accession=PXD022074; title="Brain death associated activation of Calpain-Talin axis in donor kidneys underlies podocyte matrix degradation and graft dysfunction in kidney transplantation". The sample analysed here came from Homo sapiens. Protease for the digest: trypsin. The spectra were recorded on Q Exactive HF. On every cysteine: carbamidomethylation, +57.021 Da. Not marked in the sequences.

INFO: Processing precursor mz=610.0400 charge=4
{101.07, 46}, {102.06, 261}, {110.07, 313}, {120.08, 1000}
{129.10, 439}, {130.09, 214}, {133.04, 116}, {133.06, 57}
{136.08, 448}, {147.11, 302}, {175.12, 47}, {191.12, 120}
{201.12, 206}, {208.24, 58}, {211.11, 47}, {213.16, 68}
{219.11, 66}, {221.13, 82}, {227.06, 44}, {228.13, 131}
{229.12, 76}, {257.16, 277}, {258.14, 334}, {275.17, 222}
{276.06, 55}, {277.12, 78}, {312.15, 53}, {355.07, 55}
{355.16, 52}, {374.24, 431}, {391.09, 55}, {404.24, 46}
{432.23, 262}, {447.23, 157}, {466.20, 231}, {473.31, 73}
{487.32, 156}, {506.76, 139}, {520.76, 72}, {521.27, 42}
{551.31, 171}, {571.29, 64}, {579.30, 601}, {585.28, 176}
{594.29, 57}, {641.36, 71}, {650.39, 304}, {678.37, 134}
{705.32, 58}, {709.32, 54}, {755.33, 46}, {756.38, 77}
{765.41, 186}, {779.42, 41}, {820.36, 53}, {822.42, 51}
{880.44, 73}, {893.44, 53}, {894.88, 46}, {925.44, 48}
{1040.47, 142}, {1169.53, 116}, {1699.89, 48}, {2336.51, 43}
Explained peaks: 147.11 = y1; 275.17 = y2; 374.24 = y3; 487.32 = y4; 650.39 = y5; 765.41 = y6; 925.44 = y7; 1040.47 = y8; 466.20 = b5; 594.29 = b6; 709.32 = b7; 355.16 = b7(2+); 893.44 = b9; 447.23 = b9(2+); 520.76 = b10(2+); 585.28 = b11(2+); 129.10 = y1-H2O; 130.09 = y1-NH3; 257.16 = y2-H2O; 258.14 = y2-NH3; 191.12 = internal AF-CO; 201.12 = internal DI-CO; 213.16 = internal IV; 219.11 = internal AF; 228.13 = internal VQ; 229.12 = internal DI; 276.06 = internal DC; 277.12 = internal FE; 391.09 = internal DCD; 101.07 = immonium Q; 102.06 = immonium E; 110.07 = immonium H; 120.08 = immonium F; 133.04 = immonium C(cam); 136.08 = immonium Y
Proposed peptide: HGDGVKDIAFEVEDCDYIVQK
How sure: 0.99
Modified residues: only the fixed ones | Chemical formula: C106H161N27O37S | Theoretical neutral mass: 2436.1267 Da | Precursor error: +1.7 ppm | Intensity explained: 72% | Backbone bonds with an ion: 14 of 20 | Organism: Homo sapiens | Residues the ladder does not order: H1-V5, I8-A9, V12-E13